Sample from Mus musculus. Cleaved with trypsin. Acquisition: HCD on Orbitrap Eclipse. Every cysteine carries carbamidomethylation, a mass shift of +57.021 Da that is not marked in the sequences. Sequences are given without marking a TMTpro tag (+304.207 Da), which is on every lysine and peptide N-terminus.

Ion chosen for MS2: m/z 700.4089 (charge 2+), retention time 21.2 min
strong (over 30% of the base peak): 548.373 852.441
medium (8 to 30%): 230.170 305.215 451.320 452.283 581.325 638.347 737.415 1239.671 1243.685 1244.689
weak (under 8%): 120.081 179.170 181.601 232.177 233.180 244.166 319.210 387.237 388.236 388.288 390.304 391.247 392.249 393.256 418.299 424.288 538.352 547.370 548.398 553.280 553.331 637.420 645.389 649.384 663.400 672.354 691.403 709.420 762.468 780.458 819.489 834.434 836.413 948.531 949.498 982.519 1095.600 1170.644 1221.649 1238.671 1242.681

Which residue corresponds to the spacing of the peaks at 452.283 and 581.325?
That is a gap of 129.042, so it matches glutamate (E) (residue mass 129.043).

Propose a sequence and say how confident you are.
FEGVDPK
Probability: 0.99

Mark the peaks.
120.081 Imm-F, 305.215 cleaved tag, 424.288 a1, 451.320 y1, 452.283 b1, 548.373 y2, 553.331 a2, 581.325 b2, 638.347 b3, 645.389 y3-H2O, 663.400 y3, 691.403 p-H2O 2+, 709.420 a4, 737.415 b4, 762.468 y4, 819.489 y5, 834.434 b5-H2O, 852.441 b5, 948.531 y6, 949.498 b6

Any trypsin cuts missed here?
None.

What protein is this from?
Rab GDP dissociation inhibitor beta (Gdi2, Q61598), residues 158 to 164.